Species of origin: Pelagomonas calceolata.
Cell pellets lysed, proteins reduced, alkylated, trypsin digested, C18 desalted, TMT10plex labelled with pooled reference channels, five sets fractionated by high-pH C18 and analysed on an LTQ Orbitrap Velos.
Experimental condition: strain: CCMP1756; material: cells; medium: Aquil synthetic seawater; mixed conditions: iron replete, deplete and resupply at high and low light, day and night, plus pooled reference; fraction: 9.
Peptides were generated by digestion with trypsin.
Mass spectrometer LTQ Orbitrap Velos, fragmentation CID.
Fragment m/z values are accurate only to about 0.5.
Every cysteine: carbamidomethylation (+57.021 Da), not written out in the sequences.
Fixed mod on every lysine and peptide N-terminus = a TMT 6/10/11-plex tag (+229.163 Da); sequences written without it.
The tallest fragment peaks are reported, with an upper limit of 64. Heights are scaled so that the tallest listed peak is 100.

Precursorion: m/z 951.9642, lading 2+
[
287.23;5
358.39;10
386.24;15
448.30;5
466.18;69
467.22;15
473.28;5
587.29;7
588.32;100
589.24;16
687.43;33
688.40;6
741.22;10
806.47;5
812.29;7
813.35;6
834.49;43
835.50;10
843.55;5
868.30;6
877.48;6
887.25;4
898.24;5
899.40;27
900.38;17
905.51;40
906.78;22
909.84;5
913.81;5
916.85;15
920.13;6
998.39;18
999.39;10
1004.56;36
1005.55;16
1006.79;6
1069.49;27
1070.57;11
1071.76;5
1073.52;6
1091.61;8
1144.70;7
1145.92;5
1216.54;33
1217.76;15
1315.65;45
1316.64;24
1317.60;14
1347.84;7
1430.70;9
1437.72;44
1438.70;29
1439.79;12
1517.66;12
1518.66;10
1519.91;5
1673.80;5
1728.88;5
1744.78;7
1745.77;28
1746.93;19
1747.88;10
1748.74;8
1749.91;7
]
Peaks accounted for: 466.18 y4 | 741.22 y6 +CD | 812.29 y7 +A | 899.40 y8 +S | 998.39 y9 +V | 1069.49 y10 +A | 1216.54 y11 +F | 1315.65 y12 +V | 1430.70 y13 +D | 1517.66 y14 +S | 287.23 b1 +G | 386.24 b2 +V | 473.28 b3 +S | 588.32 b4 +D | 687.43 b5 +V | 834.49 b6 +F | 905.51 b7 +A | 1004.56 b8 +V | 1091.61 b9 +S | 1437.72 b12 +ACD | 1728.88 b15 +GSF | 448.30 y4-H2O | 1073.52 b9-H2O | 1144.70 b10-H2O | 358.39 a2 | 806.47 a6 | 877.48 a7 | 467.22 y4+i | 589.24 b4+i | 688.40 b5+i | 835.50 b6+i | 900.38 y8+i | 999.39 y9+i | 1005.55 b8+i | 1070.57 y10+i | 1316.64 y12+i | 1438.70 b12+i | 1518.66 y14+i
Candidate: GVSDVFAVSACDGSFR [99%]
Molecular formula: C79[13C]4H128N21[15N]O27S
Intensity explained: 77%
Bond coverage: 12 of 15
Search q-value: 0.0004
Organism: Pelagomonas calceolata
Measured neutral mass: 1901.914 Da
Residues whose order the peaks leave open: C11-D12, G13-F15